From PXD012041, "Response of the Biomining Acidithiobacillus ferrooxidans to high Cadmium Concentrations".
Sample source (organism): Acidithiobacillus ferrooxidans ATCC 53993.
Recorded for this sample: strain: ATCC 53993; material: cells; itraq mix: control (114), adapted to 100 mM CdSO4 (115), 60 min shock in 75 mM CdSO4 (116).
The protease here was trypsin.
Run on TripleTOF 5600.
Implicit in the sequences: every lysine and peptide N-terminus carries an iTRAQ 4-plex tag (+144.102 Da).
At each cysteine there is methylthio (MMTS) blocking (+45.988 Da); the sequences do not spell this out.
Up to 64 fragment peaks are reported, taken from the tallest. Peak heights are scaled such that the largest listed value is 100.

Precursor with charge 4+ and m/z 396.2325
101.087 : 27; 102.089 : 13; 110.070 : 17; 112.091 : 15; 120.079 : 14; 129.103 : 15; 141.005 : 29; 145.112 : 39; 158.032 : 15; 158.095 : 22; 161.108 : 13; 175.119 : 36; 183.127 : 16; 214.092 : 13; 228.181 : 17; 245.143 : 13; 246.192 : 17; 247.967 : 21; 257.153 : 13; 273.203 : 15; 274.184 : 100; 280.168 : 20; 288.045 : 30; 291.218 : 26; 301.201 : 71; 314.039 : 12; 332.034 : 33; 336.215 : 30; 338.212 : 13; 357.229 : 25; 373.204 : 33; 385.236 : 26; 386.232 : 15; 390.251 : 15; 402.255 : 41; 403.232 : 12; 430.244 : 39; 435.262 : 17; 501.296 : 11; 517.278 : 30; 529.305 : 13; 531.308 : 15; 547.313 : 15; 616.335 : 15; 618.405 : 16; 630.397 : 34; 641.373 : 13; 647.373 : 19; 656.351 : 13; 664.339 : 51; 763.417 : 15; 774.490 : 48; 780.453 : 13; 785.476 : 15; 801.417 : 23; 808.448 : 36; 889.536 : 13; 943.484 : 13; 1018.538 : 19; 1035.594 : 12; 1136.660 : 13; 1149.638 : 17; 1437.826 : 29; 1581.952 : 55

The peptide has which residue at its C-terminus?
Residue: arginine (R).

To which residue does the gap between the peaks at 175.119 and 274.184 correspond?
The gap is 99.065, which matches valine (V), residue mass 99.068.

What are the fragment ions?
175.119 (y1 +R) | 274.184 (y2 +V) | 403.232 (y3 +E) | 338.212 (y4 2+ +K) | 774.490 (y5 +V) | 889.536 (y6 +D) | 808.448 (b4) | 158.095 (y1-NH3) | 780.453 (a4) | 120.079 (Imm-F)

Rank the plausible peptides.
FKEDVKEVR
Confidence: confident